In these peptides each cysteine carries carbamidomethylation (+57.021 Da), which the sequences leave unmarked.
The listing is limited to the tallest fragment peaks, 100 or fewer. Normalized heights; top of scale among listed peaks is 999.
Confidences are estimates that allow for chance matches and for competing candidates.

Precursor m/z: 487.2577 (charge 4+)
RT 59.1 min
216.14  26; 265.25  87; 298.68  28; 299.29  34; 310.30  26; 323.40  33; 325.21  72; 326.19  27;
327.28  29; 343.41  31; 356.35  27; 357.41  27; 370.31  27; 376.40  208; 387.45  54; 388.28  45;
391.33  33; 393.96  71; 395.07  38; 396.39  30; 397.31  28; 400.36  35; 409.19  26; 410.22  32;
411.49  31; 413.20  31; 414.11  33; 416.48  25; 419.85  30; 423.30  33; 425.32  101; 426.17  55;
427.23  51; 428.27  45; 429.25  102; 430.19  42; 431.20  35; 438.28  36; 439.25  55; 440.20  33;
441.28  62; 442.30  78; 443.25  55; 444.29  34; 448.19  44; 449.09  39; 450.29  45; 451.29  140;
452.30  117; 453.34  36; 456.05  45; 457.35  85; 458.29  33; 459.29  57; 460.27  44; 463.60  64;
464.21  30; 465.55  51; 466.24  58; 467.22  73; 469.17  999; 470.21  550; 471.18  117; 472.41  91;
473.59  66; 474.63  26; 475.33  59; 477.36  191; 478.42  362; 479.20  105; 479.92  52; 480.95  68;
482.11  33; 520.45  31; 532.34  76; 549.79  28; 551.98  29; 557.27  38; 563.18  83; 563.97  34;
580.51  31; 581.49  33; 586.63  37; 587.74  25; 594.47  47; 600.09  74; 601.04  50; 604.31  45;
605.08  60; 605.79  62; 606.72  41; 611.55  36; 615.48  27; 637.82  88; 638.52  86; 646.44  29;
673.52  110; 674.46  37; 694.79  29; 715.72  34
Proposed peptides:
1. MQKAVSEHEFIEEIKK: good
Mods: none
Formula: C86H140N22O27S
Precursor mass error: +1.9 ppm
Backbone bonds with an ion: 4 of 15
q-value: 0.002
Protein: DnaK suppressor, putative (BB_0168, O51190)
Protein positions: 1-16
Stretches of unproven order: M1-Q2, K3-A4, V5-I11, E13-K16
Matched peaks: 459.29 [b4] | 477.36 [b12+++] | 563.18 [y14+++] | 646.44 [y5]

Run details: This one is from Borreliella burgdorferi. Sample details: run type: fraction series; strain: B31-5A4; material: cell lysate; medium: BSK-II medium; extract: glycerol gradient 10-40% fraction; fraction: fraction 2. Digestion: trypsin. The instrument was LTQ Orbitrap Velos, and the fragmentation method was CID. The fragment scans are low resolution (about ±0.5 m/z).